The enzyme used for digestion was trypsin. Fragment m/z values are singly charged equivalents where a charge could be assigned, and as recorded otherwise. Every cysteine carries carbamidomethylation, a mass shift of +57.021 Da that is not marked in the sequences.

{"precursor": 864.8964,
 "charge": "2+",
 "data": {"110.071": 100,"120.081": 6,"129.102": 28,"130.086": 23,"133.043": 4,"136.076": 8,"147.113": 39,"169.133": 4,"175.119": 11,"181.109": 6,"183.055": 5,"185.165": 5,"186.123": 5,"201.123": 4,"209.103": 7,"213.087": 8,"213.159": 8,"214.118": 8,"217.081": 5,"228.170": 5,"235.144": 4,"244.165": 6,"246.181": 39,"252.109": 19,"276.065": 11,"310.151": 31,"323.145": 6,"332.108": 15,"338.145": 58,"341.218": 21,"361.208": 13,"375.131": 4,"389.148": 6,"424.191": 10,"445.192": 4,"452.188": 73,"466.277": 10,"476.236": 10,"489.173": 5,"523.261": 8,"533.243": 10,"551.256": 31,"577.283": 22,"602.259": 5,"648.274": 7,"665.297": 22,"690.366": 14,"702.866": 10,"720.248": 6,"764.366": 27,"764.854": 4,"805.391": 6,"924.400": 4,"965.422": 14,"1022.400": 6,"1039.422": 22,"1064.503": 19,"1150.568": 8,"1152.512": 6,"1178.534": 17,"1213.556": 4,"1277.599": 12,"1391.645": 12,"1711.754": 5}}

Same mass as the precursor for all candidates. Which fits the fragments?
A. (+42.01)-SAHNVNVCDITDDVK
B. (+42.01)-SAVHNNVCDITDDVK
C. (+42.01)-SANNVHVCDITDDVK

Which one? A, (+42.01)-SAHNVNVCDITDDVK.

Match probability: 99%
Explained peaks: 110.071 immonium H | 129.102 y1-H2O | 130.086 y1-NH3 | 133.043 immonium C(cam) | 147.113 y1 | 181.109 internal AH-CO | 186.123 internal NV-CO | 209.103 internal AH | 214.118 internal NV | 217.081 internal TD | 228.170 y2-H2O | 246.181 y2 | 252.109 internal HN | 276.065 internal CD | 310.151 a3 | 323.145 internal AHN | 332.108 internal TDD | 338.145 b3 | 361.208 y3 | 375.131 internal VCD | 389.148 internal CDI | 424.191 a4 | 445.192 internal DITD | 452.188 b4 | 476.236 y4 | 489.173 internal NVCD | 523.261 a5 | 533.243 b5-H2O | 551.256 b5 | 577.283 y5 | 648.274 b6-NH3 | 665.297 b6 | 690.366 y6 | 764.366 b7 | 764.854 y13++ | 805.391 y7 | 924.400 b8 | 965.422 y8 | 1022.400 b9-NH3 | 1039.422 b9 | 1152.512 b10 | 1178.534 y10 | 1277.599 y11 | 1391.645 y12